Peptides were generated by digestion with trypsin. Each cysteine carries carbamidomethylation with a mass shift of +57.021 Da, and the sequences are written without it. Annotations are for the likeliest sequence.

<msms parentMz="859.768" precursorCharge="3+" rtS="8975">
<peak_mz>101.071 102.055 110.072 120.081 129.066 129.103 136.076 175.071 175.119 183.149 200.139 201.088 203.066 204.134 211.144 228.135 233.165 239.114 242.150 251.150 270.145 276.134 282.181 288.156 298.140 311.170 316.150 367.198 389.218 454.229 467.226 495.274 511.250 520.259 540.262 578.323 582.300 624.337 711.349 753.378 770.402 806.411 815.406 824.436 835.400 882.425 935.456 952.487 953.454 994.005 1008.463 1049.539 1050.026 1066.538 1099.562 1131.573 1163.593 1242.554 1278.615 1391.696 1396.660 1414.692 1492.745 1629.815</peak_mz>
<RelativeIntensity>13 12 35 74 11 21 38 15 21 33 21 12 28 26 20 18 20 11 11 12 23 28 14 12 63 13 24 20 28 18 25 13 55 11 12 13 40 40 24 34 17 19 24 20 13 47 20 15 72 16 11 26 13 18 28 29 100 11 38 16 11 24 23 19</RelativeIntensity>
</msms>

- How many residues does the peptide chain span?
  Its length is 23 residues.

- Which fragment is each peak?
  204.134 [y2 +GK]; 367.198 [y3 +Y]; 454.229 [y4 +S]; 511.250 [y5 +G]; 624.337 [y6 +L]; 753.378 [y7 +E]; 882.425 [y8 +E]; 953.454 [y9 +A]; 1066.538 [y10 +L]; 1163.593 [y11 +P]; 582.300 [y11^2+]; 1278.615 [y12 +D]; 1391.696 [y13 +L]; 1492.745 [y14 +T]; 1629.815 [y15 +H]; 815.406 [y15^2+]; 994.005 [y18^2+ +LMI]; 1131.573 [y20^2+ +FQ]; 203.066 [b2 +N[Deamidated]S]; 316.150 [b3 +I]; 835.400 [b7]; 1414.692 [b12]; 129.103 [y1-H2O]; 935.456 [y9-H2O]; 806.411 [y15-H2O^2+]; 1049.539 [y19-NH3^2+]; 298.140 [b3-H2O]; 175.071 [a2]; 288.156 [a3]; 183.149 [internal PL-CO]; 201.088 [internal AE]; 211.144 [internal PL]; 239.114 [internal HT]; 242.150 [internal QL]; 251.150 [internal IH]; 276.134 [internal FQ]; 282.181 [internal PLA]; 389.218 [internal IFQ]; 467.226 [internal HTLD]; 495.274 [internal LMIH]; 520.259 [internal FQLM]; 540.262 [internal PLAEE]; 101.071 [imm. Q]; 102.055 [imm. E]; 110.072 [imm. H]; 120.081 [imm. F]; 136.076 [imm. Y]

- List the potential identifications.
  N[Deamidated]SIFQLMIHTLDPLAEELGSYGK
Estimated confidence: 95%

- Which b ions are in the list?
  b2, b3, b7 and b12.

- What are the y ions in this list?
  y2, y3, y4, y5, y6, y7, y8, y9, y10, y11, y12, y13, y14, y15, y18 and y20.